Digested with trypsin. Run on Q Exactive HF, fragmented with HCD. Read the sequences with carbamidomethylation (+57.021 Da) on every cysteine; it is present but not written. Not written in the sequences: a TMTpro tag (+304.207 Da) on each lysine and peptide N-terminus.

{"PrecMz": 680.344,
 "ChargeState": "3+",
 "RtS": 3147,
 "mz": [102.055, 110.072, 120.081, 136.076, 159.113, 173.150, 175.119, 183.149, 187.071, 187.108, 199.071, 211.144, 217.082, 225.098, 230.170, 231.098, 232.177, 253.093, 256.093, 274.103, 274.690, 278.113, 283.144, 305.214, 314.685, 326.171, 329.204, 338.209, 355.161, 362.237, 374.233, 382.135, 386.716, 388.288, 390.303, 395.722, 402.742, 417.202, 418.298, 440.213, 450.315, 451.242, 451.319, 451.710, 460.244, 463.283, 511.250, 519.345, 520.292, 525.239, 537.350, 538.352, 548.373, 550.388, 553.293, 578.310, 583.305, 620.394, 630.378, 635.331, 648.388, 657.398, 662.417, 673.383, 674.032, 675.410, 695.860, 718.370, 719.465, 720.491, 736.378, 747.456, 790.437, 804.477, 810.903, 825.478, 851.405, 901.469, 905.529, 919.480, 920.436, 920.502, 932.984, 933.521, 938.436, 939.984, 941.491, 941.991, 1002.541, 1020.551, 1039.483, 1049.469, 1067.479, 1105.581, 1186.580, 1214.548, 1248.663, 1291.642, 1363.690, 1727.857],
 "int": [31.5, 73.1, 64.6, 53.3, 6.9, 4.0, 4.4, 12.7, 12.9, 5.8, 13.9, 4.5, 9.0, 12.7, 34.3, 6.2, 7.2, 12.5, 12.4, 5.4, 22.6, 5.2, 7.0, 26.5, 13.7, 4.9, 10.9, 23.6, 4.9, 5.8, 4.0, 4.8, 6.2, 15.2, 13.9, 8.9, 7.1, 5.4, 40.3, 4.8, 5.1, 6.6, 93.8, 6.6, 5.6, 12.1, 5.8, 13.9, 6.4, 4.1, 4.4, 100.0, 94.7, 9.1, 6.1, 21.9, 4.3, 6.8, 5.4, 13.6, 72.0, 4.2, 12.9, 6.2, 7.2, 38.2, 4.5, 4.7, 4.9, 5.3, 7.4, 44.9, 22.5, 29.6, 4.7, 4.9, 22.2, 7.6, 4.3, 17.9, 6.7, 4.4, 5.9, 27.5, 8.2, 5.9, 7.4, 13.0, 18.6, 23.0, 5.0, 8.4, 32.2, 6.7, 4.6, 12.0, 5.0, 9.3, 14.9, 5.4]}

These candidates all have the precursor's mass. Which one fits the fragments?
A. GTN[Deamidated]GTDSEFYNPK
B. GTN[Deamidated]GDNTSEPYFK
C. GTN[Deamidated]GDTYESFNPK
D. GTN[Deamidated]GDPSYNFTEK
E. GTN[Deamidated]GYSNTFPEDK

A fits best. b and y ions with a match: 14 for A, 5 for B, 9 for C, 7 for D and 5 for E.

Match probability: 99%
Explained peaks: immonium E 102.055 | immonium F 120.081 | immonium Y 136.076 | TN[Deamidated]G-H2O internal 256.093 | TN[Deamidated]G internal 274.103 | y2²⁺ 274.690 | tag ion 305.214 | b1 362.237 | y1 451.319 | b2 463.283 | y2 548.373 | b3 578.310 | b4 635.331 | y3 662.417 | b5-H2O 718.370 | b5 736.378 | y4 825.478 | b6 851.405 | b7 938.436 | a8 1039.483 | b8-H2O 1049.469 | b8 1067.479 | b9 1214.548